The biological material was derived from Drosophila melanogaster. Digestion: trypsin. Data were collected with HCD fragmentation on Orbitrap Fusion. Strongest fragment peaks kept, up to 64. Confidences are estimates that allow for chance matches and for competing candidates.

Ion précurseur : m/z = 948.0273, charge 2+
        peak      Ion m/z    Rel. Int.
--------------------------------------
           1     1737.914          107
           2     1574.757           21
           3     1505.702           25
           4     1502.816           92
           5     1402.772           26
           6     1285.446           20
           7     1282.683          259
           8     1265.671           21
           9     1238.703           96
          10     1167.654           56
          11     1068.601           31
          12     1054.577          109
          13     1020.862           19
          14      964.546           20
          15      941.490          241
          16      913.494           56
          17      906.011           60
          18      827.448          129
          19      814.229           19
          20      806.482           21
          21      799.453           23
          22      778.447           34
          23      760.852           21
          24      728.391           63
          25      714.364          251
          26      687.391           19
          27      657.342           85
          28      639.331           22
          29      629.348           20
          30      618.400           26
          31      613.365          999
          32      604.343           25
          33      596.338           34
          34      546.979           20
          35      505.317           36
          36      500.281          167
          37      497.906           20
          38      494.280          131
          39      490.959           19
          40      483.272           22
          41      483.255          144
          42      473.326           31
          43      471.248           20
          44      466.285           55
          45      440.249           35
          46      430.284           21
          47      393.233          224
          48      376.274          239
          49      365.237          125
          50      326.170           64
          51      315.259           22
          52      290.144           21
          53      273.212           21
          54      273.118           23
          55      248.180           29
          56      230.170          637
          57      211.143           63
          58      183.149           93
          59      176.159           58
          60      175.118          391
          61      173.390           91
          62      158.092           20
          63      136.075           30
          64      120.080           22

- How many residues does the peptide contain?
  The peptide is 14 residues long.

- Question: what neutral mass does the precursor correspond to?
  It is 1894.040 Da, since (m/z − 1.00728) × 2 gives that value.

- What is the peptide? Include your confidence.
  [+229.1629]-YTYGINLLDLPLDR
Probability correct: 0.99
Alternatives: none

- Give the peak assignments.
  175.12: y1 +R | 290.14: y2 +D | 500.28: y4 +PL | 613.37: y5 +L | 728.39: y6 +D | 1068.60: y9 +NLL | 1238.70: y11 +GI | 1502.82: y13 +TY | 393.23: b1 +[+229.1629]-Y | 494.28: b2 +T | 657.34: b3 +Y | 714.36: b4 +G | 827.45: b5 +I | 941.49: b6 +N | 1054.58: b7 +L | 1167.65: b8 +L | 1282.68: b9 +D | 158.09: y1-NH3 | 273.12: y2-NH3 | 483.26: y4-NH3 | 596.34: y5-NH3 | 639.33: b3-H2O | 365.24: a1 | 466.29: a2 | 629.35: a3 | 799.45: a5 | 913.49: a6 | 183.15: int(LP-CO) | 211.14: int(LP) | 326.17: int(DLP) | 136.08: Imm-Y | 230.17: tag ion

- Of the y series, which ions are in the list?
  y1, y2, y4, y5, y6, y9, y11 and y13.

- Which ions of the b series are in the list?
  b1, b2, b3, b4, b5, b6, b7, b8 and b9.

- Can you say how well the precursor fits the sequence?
  The calculated value is m/z 948.0274, and the resulting error is -0.1 ppm.

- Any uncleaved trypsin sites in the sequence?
  None present.